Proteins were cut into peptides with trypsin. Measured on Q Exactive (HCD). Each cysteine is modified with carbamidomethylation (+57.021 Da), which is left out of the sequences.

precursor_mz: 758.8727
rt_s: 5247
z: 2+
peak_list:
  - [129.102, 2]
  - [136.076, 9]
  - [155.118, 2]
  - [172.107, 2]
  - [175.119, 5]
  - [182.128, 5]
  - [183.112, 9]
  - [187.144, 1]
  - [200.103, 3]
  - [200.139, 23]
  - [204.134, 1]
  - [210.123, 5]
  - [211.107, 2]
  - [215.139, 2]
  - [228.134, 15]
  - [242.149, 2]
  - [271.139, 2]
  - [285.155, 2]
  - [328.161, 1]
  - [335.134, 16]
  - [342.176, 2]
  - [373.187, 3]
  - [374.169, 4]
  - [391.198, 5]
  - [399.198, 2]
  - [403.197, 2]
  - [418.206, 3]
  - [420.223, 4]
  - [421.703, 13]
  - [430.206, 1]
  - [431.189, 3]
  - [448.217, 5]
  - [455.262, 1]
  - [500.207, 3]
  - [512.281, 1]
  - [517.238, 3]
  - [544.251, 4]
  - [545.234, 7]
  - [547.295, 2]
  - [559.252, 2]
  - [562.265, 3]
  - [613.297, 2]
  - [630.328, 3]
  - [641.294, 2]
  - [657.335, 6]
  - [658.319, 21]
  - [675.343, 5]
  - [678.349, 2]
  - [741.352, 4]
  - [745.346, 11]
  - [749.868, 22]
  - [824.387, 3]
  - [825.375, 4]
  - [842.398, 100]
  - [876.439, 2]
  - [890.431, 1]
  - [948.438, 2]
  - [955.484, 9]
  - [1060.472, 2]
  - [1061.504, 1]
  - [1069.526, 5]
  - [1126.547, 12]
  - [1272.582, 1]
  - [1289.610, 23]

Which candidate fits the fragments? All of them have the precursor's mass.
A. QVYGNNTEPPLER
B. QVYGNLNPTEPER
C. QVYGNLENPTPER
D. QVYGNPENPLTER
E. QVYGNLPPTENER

E (QVYGNLPPTENER). Series b and y, matched ions: 9 for A, 12 for B, 12 for C, 9 for D and 14 for E.

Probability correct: 99%
Annotation: 136.08 (imm. Y); 175.12 (y1); 200.14 (a2); 210.12 (b2-H2O); 211.11 (b2-NH3); 228.13 (b2); 285.16 (int(GNL)); 335.13 (int(YGN)); 373.19 (b3-H2O); 374.17 (b3-NH3); 391.20 (b3); 418.21 (y3); 420.22 (a4); 421.70 (y7++); 430.21 (b4-H2O); 431.19 (b4-NH3); 448.22 (b4); 544.25 (b5-H2O); 545.23 (b5-NH3); 562.27 (b5); 657.34 (b6-H2O); 658.32 (b6-NH3); 675.34 (b6); 745.35 (y6); 749.87 (prec-H2O++); 824.39 (y7-H2O); 825.38 (y7-NH3); 842.40 (y7); 955.48 (y8); 1069.53 (y9); 1126.55 (y10); 1272.58 (y11-NH3); 1289.61 (y11)